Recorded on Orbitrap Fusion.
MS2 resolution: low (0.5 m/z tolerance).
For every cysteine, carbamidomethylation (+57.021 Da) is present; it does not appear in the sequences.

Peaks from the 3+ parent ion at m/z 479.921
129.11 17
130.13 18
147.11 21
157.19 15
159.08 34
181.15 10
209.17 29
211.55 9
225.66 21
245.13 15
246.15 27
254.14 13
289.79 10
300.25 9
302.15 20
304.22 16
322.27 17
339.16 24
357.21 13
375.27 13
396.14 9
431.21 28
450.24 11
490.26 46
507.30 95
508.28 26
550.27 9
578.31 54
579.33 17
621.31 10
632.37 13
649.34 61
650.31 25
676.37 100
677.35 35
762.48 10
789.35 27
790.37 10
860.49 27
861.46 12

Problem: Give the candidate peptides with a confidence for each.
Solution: (+42.01)-LALAS(+79.97)ALPTVGFR
P(correct): 85%
Alternative assignments: n/a

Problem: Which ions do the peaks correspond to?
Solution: b2-H2O = 209.17, y2-H2O = 304.22, y2 = 322.27, y6++ = 339.16, b5 = 578.31, y5 = 579.33, b12++ = 632.37, b6 = 649.34, b6 M+1 = 650.31, y6 = 676.37, y6 M+1 = 677.35, b7 = 762.48, y7 = 789.35, y7 M+1 = 790.37, y8 = 860.49, y8 M+1 = 861.46

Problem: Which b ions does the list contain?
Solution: b5, b6, b7 and b12.